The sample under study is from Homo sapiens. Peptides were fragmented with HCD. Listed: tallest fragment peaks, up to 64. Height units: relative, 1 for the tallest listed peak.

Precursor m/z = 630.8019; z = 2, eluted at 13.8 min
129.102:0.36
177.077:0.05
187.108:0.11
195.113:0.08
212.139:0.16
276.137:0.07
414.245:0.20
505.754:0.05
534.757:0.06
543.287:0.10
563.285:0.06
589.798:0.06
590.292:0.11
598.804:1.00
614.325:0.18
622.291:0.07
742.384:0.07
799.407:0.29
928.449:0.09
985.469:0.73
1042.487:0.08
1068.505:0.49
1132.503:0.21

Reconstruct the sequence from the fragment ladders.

The precursor m/z of 630.8019 at charge 2+ translates to a neutral mass of 1259.589 Da.

Start at 19.018 (water plus a proton) and follow the y series from the C-terminus:
y2 187.108: +168.090 = tentatively A + P, order unknown
y4 414.245: +227.137 = tentatively A + R, or L/I + N, or Q + V, order unknown
y5 543.287: +129.042 = E
y6 614.325: +71.038 = A
y7 742.384: +128.059 = Q
y8 799.407: +57.023 = G
y9 928.449: +129.042 = E
y10 985.469: +57.020 = G
y11 1132.503: +147.034 = M(+15.99)
From the final y ion to the whole peptide (MH+): 128.09 = K

From these steps alone: KM[+15.9949]GEGQAE(227.137 Da)(168.090 Da).

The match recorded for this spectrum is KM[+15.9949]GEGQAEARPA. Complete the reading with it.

The gap of 227.137 is AR, calculated 227.138.
The gap of 168.090 is PA, calculated 168.090.
Peptide mass: 1259.593 Da (calculated).

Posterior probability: 0.99
Ion assignments: {"187.108": "y2", "212.139": "b2-64", "276.137": "b2", "414.245": "y4", "543.287": "y5", "598.804": "p-64(2+)", "614.325": "y6", "622.291": "p-17(2+)", "742.384": "y7", "799.407": "y8", "928.449": "y9", "985.469": "y10", "1068.505": "y11-64", "1132.503": "y11"}